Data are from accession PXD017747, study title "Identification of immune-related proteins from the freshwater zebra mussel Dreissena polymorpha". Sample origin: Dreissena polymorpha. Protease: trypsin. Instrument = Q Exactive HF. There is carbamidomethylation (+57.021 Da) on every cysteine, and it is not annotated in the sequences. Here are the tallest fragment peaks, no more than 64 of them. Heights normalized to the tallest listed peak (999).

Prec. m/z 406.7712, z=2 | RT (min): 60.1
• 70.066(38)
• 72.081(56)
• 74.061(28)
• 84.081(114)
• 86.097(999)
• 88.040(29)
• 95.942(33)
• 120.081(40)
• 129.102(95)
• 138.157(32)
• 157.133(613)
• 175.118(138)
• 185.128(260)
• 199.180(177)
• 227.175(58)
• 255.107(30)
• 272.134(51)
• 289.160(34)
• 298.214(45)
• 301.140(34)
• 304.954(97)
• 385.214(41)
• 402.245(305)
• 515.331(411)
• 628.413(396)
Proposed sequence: ALLLLNR
Posterior probability: 0.99
PTMs: none; Formula: C37H69N11O9; Precursor mass error: -0.2 ppm; Share of listed intensity explained: 85%; Cleavages seen: 5 of 6; Measured neutral mass: 811.528 Da
Ions assigned:
mz,ion
175.118,y1
289.160,y2
402.245,y3
515.331,y4
628.413,y5
185.128,b2
298.214,b3
272.134,y2-NH3
385.214,y3-NH3
157.133,a2
199.180,int(LL-CO)
227.175,int(LL)
86.097,immonium L/I